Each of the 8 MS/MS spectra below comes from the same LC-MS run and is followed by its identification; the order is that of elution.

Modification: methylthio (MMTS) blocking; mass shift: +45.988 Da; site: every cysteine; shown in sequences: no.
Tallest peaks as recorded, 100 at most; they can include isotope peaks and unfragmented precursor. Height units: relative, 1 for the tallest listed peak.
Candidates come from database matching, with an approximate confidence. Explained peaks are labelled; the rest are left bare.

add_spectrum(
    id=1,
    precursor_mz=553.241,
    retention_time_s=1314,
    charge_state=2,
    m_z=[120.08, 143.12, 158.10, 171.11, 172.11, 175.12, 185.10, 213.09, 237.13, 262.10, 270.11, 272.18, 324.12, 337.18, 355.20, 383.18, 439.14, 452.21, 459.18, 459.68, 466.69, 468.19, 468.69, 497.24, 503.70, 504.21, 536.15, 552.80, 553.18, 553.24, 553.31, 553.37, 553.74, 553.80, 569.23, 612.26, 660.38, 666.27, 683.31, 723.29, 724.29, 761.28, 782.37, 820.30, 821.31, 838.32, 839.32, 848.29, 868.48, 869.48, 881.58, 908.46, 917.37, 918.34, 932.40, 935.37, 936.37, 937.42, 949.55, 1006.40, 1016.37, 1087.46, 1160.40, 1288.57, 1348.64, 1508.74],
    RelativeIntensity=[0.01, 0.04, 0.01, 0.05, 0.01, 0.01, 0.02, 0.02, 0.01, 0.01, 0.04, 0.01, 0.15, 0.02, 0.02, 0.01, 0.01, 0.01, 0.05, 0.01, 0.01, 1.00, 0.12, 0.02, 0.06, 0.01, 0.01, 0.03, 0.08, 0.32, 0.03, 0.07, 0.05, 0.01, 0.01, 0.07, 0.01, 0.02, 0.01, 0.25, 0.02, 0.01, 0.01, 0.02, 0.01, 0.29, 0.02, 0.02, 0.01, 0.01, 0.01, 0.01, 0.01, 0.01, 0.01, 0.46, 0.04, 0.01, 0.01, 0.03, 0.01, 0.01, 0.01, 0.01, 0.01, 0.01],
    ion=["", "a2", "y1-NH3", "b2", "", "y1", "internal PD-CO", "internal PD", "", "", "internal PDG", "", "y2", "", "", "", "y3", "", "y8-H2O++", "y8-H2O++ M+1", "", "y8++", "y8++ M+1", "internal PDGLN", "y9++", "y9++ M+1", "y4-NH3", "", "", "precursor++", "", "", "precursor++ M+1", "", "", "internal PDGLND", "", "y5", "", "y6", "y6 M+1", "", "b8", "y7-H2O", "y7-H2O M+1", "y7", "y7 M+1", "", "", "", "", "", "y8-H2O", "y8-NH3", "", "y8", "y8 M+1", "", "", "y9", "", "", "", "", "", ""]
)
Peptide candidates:
1. VAPDGLNDCR (99%)

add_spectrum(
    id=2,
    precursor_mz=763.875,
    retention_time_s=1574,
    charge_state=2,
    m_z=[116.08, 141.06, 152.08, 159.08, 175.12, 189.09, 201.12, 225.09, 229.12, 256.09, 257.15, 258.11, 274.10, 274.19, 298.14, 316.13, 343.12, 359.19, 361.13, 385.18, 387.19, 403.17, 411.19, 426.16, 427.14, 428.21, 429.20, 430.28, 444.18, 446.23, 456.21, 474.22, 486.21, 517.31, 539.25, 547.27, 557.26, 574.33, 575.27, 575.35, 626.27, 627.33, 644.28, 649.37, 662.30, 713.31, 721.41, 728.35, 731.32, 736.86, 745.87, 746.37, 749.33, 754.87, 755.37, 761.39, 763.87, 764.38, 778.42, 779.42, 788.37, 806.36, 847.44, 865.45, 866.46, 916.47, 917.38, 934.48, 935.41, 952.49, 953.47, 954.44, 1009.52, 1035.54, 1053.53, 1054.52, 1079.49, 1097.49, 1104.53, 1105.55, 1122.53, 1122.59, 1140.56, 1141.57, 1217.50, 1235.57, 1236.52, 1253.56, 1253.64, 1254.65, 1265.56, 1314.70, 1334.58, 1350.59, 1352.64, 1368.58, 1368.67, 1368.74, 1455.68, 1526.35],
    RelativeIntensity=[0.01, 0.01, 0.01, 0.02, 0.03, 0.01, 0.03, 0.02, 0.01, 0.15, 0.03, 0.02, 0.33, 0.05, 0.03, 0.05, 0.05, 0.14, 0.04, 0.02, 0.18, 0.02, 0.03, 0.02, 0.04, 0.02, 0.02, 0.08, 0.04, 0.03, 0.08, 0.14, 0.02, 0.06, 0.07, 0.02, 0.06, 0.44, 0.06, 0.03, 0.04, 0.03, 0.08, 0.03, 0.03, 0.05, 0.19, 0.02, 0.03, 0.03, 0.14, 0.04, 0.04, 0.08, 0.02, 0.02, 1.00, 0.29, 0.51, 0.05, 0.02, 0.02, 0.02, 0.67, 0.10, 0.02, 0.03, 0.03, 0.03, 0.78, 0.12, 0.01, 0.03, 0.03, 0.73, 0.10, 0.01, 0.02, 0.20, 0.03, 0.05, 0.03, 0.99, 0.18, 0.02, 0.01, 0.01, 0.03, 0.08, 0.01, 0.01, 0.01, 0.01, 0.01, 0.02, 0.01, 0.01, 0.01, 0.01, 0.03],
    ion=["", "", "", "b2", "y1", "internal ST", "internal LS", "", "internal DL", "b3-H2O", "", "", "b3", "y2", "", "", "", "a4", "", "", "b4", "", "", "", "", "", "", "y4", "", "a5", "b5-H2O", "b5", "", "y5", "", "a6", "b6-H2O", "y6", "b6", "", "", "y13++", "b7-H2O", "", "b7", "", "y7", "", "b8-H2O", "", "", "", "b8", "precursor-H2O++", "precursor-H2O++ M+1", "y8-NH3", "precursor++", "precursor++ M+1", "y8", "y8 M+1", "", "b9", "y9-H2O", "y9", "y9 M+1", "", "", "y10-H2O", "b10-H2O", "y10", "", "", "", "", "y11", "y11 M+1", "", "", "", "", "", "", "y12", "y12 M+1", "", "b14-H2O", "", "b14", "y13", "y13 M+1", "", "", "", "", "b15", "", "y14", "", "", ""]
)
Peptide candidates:
1. ASDLSTSSGFGSGVVR (99%)

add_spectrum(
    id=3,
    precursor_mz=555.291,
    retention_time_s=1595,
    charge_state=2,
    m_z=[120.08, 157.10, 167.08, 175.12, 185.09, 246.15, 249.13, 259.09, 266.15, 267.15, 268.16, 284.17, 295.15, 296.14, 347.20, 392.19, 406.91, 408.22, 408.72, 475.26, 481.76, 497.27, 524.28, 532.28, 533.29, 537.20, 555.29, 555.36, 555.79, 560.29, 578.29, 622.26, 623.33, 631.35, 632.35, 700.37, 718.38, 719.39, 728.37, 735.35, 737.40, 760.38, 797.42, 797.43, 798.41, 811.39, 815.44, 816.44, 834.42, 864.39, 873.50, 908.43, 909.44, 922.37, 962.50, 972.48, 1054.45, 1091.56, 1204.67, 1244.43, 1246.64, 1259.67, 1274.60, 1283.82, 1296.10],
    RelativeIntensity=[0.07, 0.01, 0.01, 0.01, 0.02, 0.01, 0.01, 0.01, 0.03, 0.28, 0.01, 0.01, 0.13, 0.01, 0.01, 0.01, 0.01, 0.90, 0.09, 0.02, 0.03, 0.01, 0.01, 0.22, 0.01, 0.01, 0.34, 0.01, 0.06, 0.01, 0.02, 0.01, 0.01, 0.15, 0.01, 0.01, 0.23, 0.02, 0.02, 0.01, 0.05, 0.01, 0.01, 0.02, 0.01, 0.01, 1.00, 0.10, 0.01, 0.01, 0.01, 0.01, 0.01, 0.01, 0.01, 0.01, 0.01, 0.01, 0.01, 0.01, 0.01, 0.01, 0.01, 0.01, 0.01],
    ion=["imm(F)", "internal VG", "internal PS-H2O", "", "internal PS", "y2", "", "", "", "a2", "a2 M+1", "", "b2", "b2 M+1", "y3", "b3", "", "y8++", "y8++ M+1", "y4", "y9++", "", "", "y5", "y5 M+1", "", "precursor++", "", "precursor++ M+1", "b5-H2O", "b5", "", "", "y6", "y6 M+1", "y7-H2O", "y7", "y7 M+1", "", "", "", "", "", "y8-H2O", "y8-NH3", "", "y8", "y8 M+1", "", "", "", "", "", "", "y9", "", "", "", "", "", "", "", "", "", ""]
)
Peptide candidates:
1. FFPSVGQTAR (99%)

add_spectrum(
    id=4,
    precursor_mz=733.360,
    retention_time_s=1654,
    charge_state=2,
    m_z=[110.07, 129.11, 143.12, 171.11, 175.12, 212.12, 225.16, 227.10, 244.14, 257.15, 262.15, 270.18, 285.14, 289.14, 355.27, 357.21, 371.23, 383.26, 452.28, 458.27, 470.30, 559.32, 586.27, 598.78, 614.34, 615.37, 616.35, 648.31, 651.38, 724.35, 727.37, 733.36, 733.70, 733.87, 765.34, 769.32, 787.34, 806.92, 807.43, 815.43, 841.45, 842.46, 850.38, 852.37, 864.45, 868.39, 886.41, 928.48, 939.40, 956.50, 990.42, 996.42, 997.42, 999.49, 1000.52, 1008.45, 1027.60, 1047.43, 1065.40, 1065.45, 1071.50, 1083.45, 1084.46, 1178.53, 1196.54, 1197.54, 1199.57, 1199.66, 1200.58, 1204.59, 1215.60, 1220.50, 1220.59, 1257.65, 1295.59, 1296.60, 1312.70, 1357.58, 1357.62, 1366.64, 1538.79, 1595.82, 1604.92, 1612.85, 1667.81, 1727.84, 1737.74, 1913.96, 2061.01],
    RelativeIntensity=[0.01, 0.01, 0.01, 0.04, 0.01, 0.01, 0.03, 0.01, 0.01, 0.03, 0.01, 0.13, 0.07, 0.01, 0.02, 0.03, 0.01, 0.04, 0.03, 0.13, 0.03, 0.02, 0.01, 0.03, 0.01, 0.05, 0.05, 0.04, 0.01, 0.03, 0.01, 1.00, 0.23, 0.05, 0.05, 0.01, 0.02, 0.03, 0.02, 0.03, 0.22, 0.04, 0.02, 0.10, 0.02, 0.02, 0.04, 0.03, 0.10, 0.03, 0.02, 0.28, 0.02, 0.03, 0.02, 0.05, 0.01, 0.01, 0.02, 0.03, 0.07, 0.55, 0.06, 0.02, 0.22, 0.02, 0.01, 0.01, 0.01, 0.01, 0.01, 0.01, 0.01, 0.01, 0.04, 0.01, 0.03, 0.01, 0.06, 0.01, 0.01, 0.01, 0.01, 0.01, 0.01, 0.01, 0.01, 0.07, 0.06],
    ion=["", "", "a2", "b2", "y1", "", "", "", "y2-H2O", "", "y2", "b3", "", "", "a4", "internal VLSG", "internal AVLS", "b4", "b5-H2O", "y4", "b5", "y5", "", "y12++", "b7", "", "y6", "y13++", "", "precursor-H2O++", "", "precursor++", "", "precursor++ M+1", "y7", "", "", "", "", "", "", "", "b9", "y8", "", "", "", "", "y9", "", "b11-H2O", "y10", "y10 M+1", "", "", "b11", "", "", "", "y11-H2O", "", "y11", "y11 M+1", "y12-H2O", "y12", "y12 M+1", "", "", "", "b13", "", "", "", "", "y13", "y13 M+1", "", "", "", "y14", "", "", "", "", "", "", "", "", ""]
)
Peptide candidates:
1. VAVLSGSSCGTPVSR (99%)

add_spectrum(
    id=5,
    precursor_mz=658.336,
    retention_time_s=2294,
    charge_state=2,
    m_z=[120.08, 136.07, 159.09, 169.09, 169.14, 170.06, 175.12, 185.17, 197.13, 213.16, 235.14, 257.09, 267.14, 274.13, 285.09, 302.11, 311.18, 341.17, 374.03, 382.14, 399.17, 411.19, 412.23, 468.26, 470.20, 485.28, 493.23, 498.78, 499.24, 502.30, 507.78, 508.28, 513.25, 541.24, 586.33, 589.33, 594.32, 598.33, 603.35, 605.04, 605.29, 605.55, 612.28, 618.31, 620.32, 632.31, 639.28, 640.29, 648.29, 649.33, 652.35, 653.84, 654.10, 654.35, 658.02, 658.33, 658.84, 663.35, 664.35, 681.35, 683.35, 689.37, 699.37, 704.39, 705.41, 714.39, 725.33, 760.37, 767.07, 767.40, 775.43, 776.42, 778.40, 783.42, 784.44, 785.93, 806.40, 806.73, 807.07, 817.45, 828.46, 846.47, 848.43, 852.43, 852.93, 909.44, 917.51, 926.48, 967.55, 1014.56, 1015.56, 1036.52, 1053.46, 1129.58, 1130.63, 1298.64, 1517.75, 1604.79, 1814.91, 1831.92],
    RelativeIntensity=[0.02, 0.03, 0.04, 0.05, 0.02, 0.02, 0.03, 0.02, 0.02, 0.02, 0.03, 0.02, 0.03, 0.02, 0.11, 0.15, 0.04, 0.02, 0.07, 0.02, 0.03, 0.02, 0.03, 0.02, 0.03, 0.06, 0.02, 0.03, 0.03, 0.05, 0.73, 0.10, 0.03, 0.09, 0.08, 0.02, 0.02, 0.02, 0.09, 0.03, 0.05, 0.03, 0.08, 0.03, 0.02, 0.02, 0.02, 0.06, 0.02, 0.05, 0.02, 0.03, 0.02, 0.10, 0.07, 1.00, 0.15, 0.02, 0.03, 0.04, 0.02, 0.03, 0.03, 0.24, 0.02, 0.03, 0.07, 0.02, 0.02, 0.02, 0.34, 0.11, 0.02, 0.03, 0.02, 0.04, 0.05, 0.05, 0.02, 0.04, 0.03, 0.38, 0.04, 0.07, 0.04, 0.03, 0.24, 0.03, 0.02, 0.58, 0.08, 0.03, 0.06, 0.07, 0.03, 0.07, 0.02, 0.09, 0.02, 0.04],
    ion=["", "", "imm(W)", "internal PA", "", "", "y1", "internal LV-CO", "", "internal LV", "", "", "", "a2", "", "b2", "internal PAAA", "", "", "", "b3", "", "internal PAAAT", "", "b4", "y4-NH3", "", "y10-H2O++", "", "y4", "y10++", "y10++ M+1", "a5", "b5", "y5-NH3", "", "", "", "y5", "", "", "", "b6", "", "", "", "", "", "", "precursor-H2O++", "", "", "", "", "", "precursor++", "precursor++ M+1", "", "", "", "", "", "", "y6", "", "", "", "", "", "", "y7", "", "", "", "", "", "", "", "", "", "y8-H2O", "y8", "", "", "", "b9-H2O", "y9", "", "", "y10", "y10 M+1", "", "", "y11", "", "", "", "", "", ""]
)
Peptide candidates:
1. WDPAAATTLVDR (99%)

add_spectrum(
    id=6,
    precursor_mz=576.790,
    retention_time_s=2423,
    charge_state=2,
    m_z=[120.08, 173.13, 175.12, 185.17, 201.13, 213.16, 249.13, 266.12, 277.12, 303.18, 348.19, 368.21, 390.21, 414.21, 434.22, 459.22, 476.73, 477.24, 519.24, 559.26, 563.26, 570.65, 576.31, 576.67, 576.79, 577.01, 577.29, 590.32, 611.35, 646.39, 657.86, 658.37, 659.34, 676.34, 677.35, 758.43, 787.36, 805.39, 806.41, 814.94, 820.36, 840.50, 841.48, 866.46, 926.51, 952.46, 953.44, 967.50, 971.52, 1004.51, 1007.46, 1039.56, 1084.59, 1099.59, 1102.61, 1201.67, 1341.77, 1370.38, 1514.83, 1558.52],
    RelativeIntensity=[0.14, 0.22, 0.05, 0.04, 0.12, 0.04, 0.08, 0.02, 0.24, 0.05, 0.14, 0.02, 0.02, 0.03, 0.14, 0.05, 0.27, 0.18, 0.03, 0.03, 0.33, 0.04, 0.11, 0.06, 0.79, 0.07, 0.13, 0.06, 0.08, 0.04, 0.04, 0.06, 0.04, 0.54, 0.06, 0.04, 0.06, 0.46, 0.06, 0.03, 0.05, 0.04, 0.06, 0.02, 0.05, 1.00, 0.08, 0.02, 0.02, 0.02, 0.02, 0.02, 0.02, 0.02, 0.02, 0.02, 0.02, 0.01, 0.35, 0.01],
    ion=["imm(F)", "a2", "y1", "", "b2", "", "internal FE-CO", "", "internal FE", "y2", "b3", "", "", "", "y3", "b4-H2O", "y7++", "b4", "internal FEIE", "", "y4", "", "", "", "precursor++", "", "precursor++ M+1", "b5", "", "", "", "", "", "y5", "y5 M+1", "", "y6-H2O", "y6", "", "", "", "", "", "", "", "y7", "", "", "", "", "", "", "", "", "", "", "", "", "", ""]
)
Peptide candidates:
1. SLFEIEMQR (99%)

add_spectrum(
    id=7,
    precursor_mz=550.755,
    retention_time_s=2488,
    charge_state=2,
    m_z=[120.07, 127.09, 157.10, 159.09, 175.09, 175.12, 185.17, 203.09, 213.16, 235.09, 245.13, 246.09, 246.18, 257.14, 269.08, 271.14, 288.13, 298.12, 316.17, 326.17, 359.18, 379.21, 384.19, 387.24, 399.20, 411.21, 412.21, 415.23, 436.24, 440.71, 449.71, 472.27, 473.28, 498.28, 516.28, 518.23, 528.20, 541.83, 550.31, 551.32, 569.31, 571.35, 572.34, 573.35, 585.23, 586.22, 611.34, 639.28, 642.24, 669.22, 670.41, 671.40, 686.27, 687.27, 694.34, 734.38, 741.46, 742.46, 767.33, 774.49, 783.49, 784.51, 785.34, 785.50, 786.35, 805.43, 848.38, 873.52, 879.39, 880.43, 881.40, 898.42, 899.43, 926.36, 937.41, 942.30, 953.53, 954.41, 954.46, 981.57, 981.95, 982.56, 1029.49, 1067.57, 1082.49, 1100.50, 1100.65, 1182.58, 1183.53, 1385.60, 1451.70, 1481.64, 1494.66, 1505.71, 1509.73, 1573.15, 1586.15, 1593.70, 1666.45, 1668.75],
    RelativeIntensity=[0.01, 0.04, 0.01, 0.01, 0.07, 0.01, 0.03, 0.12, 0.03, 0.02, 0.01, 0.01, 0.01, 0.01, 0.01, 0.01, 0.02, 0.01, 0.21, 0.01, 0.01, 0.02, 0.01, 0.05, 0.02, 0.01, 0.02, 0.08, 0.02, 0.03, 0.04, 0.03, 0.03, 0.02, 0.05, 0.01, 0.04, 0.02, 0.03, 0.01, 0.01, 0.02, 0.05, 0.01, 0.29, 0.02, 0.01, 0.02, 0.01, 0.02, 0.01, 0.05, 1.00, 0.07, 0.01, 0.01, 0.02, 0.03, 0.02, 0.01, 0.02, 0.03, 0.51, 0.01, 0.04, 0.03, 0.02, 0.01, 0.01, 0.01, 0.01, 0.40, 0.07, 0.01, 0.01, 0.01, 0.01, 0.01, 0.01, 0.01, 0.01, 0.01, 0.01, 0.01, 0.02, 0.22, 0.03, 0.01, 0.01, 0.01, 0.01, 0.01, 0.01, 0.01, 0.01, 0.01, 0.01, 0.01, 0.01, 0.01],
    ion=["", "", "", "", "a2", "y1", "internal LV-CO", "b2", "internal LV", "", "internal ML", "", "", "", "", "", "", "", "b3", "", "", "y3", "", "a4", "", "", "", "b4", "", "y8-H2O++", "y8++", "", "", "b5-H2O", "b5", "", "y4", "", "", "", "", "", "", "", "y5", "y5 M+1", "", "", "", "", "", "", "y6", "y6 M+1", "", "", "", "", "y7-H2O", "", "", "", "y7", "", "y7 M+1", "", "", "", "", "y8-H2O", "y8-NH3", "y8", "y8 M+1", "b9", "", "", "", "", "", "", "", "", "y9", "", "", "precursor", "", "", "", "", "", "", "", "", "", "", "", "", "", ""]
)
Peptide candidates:
1. AMLVTGCGFR (99%)

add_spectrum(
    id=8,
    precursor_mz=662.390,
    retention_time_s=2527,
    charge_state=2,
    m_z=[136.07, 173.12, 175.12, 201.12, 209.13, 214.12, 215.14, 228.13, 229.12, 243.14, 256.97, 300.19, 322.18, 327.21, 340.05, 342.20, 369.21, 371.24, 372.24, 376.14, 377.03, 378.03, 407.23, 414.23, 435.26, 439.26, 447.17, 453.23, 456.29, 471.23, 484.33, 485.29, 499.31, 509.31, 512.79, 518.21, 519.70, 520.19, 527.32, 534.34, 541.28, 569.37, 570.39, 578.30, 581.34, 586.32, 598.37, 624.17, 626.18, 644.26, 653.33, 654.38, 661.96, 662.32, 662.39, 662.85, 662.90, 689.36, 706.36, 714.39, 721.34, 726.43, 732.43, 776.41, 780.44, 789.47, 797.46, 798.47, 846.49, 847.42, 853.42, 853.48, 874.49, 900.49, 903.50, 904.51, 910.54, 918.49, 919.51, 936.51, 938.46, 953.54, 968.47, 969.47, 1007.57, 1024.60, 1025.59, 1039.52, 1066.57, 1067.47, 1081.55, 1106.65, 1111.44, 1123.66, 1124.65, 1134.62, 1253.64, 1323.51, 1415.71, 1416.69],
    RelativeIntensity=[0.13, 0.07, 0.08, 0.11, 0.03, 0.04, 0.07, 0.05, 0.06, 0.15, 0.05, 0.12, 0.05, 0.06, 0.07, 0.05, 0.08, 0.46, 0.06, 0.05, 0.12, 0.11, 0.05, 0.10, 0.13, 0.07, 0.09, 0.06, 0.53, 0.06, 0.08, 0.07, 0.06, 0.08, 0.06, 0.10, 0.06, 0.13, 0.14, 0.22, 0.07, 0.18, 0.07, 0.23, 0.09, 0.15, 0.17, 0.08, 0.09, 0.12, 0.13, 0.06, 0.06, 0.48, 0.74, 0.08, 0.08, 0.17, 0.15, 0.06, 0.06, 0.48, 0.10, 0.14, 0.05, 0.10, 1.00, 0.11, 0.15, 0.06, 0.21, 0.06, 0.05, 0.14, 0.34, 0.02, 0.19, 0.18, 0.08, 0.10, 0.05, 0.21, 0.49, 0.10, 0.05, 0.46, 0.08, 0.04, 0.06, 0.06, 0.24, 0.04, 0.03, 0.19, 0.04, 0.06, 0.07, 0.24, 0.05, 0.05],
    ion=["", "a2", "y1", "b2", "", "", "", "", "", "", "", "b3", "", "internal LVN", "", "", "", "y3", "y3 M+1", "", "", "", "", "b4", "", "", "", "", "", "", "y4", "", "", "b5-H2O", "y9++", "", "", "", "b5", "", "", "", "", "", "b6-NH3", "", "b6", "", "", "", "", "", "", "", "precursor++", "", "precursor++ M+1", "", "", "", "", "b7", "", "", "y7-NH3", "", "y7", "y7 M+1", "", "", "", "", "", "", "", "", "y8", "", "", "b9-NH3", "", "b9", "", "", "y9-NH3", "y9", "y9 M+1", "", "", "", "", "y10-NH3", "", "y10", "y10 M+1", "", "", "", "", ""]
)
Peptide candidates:
1. SLVNLAQNLPVR (99%)

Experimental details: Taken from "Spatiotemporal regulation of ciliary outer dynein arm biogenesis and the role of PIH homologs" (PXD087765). The sample derives from Trypanosoma brucei. Conditions of this sample: genotype: PIH1D1 RNAi knockdown. Protein digestion was performed with trypsin. Instrument | TripleTOF 5600.